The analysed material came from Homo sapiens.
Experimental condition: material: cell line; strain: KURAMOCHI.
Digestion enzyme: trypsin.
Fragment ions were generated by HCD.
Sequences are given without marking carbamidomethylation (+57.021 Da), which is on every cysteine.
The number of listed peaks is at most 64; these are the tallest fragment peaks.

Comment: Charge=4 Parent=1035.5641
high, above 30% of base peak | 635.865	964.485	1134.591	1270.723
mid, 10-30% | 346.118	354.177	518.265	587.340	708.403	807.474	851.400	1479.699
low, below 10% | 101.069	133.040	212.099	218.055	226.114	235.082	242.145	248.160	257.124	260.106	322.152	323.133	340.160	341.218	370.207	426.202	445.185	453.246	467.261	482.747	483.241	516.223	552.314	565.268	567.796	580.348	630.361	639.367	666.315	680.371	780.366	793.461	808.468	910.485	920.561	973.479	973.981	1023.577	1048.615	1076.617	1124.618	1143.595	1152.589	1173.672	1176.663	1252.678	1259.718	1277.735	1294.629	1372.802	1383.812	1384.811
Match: [+43.0058]-GVDHLTNAIAVCGQPQQLLQVLQQTLPPPVFQMLLTK
P(correct): 0.90
Formula: C185H304N50O53S2; Calculated mass: 4138.2071 Da; Mass error: +4.9 ppm; Protein's organism: Homo sapiens; Measured neutral mass: 4138.227 Da; Order not fixed by the main ion series: G1-L5, G13-Q14, P15-L18, L19-V21, L22-T25, P29-L35, T36-K37
Peak assignments:
1270.723 → y11
635.865 → y11 2+
964.485 → b9
1134.591 → b11
851.400 → b8
346.118 → int. CGQ
518.265 → b10 2+
1479.699 → b14
587.340 → y10 2+
708.403 → int. PQQLLQ
354.177 → int. QPQ
482.747 → b9 2+
1173.672 → y10
1076.617 → y9
567.796 → b11 2+
467.261 → int. PQQL
1143.595 → b21 2+
780.366 → b7
580.348 → int. PQQLL
973.981 → b18 2+ isotope
666.315 → b6
565.268 → b5
257.124 → int. QQ
426.202 → b8 2+
1294.629 → b12
973.479 → b18 2+
1384.811 → y12 isotope
260.106 → int. VC
370.207 → int. QQL
445.185 → int. VCGQ
341.218 → int. LQV
1383.812 → y12
248.160 → y2